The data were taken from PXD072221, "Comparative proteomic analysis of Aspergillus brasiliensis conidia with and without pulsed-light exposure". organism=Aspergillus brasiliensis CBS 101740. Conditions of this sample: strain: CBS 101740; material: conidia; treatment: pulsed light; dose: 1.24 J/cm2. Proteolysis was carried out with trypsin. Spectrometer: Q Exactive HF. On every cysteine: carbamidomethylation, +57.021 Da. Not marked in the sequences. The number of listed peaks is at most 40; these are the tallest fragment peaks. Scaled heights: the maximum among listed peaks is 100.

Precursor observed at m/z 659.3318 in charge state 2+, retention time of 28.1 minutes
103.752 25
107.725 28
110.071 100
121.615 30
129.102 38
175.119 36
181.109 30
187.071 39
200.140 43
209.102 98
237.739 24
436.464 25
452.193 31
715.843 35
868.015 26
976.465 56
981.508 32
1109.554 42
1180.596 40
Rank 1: HAQDYLTGVTGR
Probability correct: 0.90
Other candidates: n/a
Modifications: none
Chemical formula: C56H88N18O19
Error: +1.3 ppm
Matched intensity: 53%
Cleavages seen: 5 of 11
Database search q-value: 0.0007
Protein match: Tryptophan synthase (ASPBRDRAFT_117296, A0A1L9UXV4)
Position in protein: 252-263
Measured neutral mass: 1316.649 Da
Marked peaks: 110.07 imm H, 209.10 b2, 1109.55 y10, 1180.60 y11, 175.12 y1, 981.51 y9, 452.19 b4, 181.11 a2